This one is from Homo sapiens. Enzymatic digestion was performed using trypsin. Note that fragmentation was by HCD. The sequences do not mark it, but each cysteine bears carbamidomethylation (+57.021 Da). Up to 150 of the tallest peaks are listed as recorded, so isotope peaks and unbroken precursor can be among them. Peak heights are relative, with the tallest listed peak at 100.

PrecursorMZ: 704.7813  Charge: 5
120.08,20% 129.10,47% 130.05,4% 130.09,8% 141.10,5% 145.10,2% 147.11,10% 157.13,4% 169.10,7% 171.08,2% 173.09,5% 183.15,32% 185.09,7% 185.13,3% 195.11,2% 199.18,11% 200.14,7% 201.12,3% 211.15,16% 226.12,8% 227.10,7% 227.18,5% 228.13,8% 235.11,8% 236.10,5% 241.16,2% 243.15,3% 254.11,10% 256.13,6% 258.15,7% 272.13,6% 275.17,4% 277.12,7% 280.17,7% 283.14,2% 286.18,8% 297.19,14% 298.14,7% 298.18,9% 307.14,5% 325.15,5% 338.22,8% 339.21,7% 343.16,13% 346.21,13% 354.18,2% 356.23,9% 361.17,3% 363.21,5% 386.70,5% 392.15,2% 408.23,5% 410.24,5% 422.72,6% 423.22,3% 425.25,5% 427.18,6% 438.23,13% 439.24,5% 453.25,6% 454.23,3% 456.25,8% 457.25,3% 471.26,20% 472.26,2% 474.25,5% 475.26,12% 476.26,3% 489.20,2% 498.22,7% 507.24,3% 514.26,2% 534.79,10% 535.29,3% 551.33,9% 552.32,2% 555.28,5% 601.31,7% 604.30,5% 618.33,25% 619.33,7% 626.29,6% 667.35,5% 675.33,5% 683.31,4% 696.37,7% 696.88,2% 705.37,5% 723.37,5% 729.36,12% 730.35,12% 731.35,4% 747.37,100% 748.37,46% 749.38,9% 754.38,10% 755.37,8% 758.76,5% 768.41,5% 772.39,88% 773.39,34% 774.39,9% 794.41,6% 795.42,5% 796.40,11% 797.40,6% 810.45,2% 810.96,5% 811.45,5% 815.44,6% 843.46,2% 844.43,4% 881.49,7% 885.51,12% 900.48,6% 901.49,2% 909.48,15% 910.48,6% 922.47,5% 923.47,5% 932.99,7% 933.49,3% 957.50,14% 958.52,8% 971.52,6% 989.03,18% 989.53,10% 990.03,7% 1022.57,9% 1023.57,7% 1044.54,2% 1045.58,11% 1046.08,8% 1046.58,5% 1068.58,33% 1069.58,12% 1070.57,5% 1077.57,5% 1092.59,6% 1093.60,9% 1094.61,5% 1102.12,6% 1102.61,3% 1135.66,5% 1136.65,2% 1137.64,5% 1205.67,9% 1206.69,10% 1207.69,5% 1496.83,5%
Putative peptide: KNLDFEPLSTTALILEDRPANLPAKPAEEAQK
Confidence in the match: 99%
Modifications: none
Calculated mass: 3518.8621 Da
Error: +2.3 ppm
Cleavages seen: 24 of 31
Source protein: TBC1 domain family member 14 (TBC1D14, Q9P2M4)
Protein positions: 302-333
Species: Homo sapiens
Observed mass: 3518.870 Da
Peak labels:
| m/z | ion |
|---|---|
| 147.11 | y1 +K |
| 275.17 | y2 +Q |
| 346.21 | y3 +A |
| 475.26 | y4 +E |
| 604.30 | y5 +E |
| 675.33 | y6 +A |
| 772.39 | y7 +P |
| 386.70 | y7++ |
| 900.48 | y8 +K |
| 971.52 | y9 +A |
| 1068.58 | y10 +P |
| 534.79 | y10++ |
| 456.25 | y13+++ +ANL |
| 810.45 | y15++ +RP |
| 989.03 | y18++ +LED |
| 1045.58 | y19++ +I |
| 1102.12 | y20++ +L |
| 1137.64 | y21++ +A |
| 758.76 | y21+++ |
| 243.15 | b2 +KN |
| 356.23 | b3 +L |
| 471.26 | b4 +D |
| 618.33 | b5 +F |
| 747.37 | b6 +E |
| 844.43 | b7 +P |
| 422.72 | b7++ |
| 957.50 | b8 +L |
| 1044.54 | b9 +S |
| 1077.57 | b19++ |
| 129.10 | y1-H2O |
| 130.09 | y1-NH3 |
| 258.15 | y2-NH3 |
| 754.38 | y7-H2O |
| 755.37 | y7-NH3 |
| 923.47 | y17-H2O++ |
| 1093.60 | y20-NH3++ |
| 226.12 | b2-NH3 |
| 338.22 | b3-H2O |
| 339.21 | b3-NH3 |
| 453.25 | b4-H2O |
| 454.23 | b4-NH3 |
| 601.31 | b5-NH3 |
| 729.36 | b6-H2O |
| 730.35 | b6-NH3 |
| 514.26 | b9-NH3++ |
| 141.10 | internal-PA-CO |
| 145.10 | internal-TA-CO |
| 157.13 | internal-AL-CO |
| 169.10 | internal-PA |
| 173.09 | internal-TA |
| 183.15 | internal-PL-CO |
| 185.13 | internal-AL |
| 199.18 | internal-LI-CO |
| 200.14 | internal-AK |
| 201.12 | internal-LS |
| 211.15 | internal-PL |
| 227.10 | internal-EP |
| 227.18 | internal-LI |
| 228.13 | internal-NL |
| 277.12 | internal-FE |
| 280.17 | internal-PLS-H2O |
| 283.14 | internal-PAN |
| 286.18 | internal-TAL |
| 297.19 | internal-PAK |
| 298.14 | internal-PAE |
| 298.18 | internal-PLS |
| 343.16 | internal-NLD |
| 361.17 | internal-STTA |
| 392.15 | internal-DFE |
| 427.18 | internal-PAEE |
| 439.24 | internal-RPAN |
| 489.20 | internal-DFEP |
| 498.22 | internal-PAEEA |
| 120.08 | imm. F |
| 423.22 | b7++ iso1 |
| 472.26 | b4 iso1 |
| 476.26 | y4 iso1 |
| 535.29 | y10++ iso1 |
| 619.33 | b5 iso1 |
| 748.37 | b6 iso1 |
| 749.38 | b6 iso2 |
| 773.39 | y7 iso1 |
| 774.39 | y7 iso2 |
| 989.53 | y18++ iso1 |
| 990.03 | y18++ iso2 |
| 1046.08 | y19++ iso1 |
| 1046.58 | y19++ iso2 |
| 1069.58 | y10 iso1 |
| 1070.57 | y10 iso2 |
| 1102.61 | y20++ iso1 |